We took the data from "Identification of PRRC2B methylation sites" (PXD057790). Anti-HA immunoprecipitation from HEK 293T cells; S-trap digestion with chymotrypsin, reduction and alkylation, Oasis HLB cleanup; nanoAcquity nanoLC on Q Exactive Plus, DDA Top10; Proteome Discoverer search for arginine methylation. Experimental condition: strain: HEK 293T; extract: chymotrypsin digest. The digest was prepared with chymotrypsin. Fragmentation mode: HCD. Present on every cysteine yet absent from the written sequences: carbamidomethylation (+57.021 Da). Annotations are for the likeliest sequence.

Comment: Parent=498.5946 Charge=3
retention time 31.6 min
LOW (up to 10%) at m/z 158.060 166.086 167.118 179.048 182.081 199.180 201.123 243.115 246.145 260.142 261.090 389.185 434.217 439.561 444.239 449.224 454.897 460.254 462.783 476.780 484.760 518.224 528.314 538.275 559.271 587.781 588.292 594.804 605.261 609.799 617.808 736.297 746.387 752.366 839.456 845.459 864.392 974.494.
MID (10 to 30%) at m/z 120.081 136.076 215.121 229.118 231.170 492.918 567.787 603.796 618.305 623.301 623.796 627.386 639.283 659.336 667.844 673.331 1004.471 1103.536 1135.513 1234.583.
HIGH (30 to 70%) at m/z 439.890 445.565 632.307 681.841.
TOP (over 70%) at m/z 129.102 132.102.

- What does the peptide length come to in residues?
  The peptide has 13 residues.

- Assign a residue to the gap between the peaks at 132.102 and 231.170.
  The distance between the peaks is 99.068, which fits the residue mass of valine (V), 99.068.

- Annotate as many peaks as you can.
  y1 132.102, b11²⁺ 632.307, b12²⁺ 681.841, b11-NH3²⁺ 623.796, y2 231.170, b12-NH3²⁺ 673.331, b11-H2O²⁺ 623.301, precursor-NH3³⁺ 492.918, b10²⁺ 567.787, b2 260.142, b6 736.297, b7 864.392, b5 605.261, b2-NH3 243.115, b3 389.185, b10-NH3²⁺ 559.271, b4 518.224

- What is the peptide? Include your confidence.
  KMEESMKKAAEVL
Confidence: 99%

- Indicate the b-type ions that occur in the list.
  b2, b3, b4, b5, b6, b7, b10, b11 and b12.

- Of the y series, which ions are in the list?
  y1 and y2.